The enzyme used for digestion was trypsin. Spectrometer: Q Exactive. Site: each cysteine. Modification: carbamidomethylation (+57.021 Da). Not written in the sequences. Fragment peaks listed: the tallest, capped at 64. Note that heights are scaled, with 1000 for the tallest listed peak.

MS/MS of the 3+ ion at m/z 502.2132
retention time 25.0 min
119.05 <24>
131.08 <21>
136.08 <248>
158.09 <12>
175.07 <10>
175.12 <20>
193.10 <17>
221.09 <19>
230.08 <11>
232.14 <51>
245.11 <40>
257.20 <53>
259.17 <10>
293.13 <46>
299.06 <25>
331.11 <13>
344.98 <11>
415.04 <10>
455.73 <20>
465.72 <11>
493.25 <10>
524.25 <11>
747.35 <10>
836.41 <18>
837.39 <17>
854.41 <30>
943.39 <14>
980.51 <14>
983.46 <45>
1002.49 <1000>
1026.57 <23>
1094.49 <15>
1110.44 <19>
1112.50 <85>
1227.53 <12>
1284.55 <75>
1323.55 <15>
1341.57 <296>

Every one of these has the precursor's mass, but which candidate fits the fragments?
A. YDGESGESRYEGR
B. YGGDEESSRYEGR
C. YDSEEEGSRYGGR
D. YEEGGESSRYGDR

Option B. How many b and y ions match? 4 for A, 10 for B, 3 for C and 2 for D.

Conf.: 0.99
Fragment ions: 136.08 is Y immonium | 158.09 is y1-NH3 | 175.07 is internal SS | 175.12 is y1 | 193.10 is a2 | 221.09 is b2 | 230.08 is internal GGD | 232.14 is y2 | 524.25 is y4 | 836.41 is y7-H2O | 837.39 is y7-NH3 | 854.41 is y7 | 983.46 is y8 | 1094.49 is y9-H2O | 1112.50 is y9 | 1227.53 is y10 | 1284.55 is y11 | 1323.55 is y12-H2O | 1341.57 is y12